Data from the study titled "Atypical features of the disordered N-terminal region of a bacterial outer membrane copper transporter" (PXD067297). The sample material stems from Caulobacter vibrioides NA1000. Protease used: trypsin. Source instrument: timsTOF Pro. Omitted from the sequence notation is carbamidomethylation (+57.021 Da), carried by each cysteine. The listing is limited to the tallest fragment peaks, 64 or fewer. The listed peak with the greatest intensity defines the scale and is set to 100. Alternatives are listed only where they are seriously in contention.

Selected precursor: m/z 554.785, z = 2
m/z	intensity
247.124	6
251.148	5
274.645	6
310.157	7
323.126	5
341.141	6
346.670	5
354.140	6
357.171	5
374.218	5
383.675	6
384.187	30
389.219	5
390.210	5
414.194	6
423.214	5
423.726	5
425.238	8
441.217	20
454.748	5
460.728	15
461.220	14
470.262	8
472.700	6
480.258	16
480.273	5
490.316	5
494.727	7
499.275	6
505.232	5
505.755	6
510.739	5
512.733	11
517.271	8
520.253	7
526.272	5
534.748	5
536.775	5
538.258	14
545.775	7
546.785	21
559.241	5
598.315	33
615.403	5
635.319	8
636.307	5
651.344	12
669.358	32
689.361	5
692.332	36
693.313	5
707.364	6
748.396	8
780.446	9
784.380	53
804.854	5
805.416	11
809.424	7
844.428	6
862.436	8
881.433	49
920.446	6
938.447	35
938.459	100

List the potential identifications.
GIGPDATIHLD - 99%

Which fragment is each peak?
247.12 y(2) | 384.19 y(3) | 598.32 y(5) | 669.36 y(6) | 784.38 y(7) | 881.43 y(8) | 441.22 y(8) 2+ | 938.46 y(9) | 526.27 y(10) 2+ | 862.44 b(9) | 651.34 y(6)-H2O | 920.45 y(9)-H2O | 460.73 y(9)-H2O 2+ | 517.27 y(10)-H2O 2+ | 707.36 b(8)-H2O | 844.43 b(9)-H2O | 545.78 precursor-H2O 2+ | 251.15 internal IH | 341.14 internal GPDA

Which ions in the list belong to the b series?
b9.